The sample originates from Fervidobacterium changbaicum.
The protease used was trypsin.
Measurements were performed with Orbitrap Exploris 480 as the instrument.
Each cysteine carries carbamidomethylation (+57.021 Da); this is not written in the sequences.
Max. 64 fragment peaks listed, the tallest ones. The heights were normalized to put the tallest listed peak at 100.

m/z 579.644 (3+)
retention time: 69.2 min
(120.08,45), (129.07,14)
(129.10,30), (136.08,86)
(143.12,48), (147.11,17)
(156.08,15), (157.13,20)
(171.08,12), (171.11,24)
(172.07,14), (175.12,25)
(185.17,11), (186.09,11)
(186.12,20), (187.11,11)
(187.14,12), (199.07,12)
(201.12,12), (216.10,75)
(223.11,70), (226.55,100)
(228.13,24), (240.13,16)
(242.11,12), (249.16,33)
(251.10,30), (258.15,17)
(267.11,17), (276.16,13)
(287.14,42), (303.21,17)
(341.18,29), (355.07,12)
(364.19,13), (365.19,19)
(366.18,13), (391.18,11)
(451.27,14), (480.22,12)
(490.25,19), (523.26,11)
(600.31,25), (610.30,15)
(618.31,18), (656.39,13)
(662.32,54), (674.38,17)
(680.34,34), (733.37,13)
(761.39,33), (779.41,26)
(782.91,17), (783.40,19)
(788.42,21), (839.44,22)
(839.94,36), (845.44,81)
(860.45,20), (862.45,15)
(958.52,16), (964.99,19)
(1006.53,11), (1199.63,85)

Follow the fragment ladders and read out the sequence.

The neutral mass calculated from the precursor m/z 579.644 and charge 3+ is 1735.910 Da.

y ladder (C-terminus first), start = water + proton (19.018):
y1 147.11: +128.09 = K
y2 276.16: +129.05 = E
y3 391.18: +115.02 = D
y4 490.25: +99.07 = V
y5 618.31: +128.06 = Q
y7 788.42: +170.11 = a gap that could be A + V, or G + L/I
y8 845.44: +57.02 = G
y9 958.52: +113.08 = L/I
Intact peptide (MH+) less the final y ion: 778.40 = a gap that this step does not resolve

b ladder, read from the N-terminal end, beginning with a proton (1.007):
b(n) 365.19: +364.18 = a gap that this step does not resolve
b(n) 480.22: +115.03 = D
b(n) 680.34: +200.12 = a gap that could be L/I + S, or T + V
b(n) 779.41: +99.07 = V
b(n) 1006.53: +227.12 = a gap that could be A + R, or L/I + N, or Q + V

The complement of y 788.42 lies 57.03 from b 1006.53: G
The complement of y 618.31 lies 113.08 from b 1006.53: L/I

Result: [364.18 Da]D[200.12 Da]VLGGLQVDEK, incomplete where a mass is shown. Any L could be I.

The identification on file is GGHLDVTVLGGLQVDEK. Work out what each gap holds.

GGHL weighs 364.186, for the gap of 364.18.
VT weighs 200.116, for the gap of 200.12.
Total: 1735.910 Da calculated, 1735.910 Da from the precursor.

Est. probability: 99%
What each peak is: y1-H2O 129.10, y1 147.11, LGG internal 228.13, y2-H2O 258.15, y2 276.16, b4 365.19, y3 391.18, b5 480.22, y4 490.25, y5 618.31, b7-H2O 662.32, b7 680.34, b8-H2O 761.39, b8 779.41, y7 788.42, y8 845.44, y9 958.52, b11 1006.53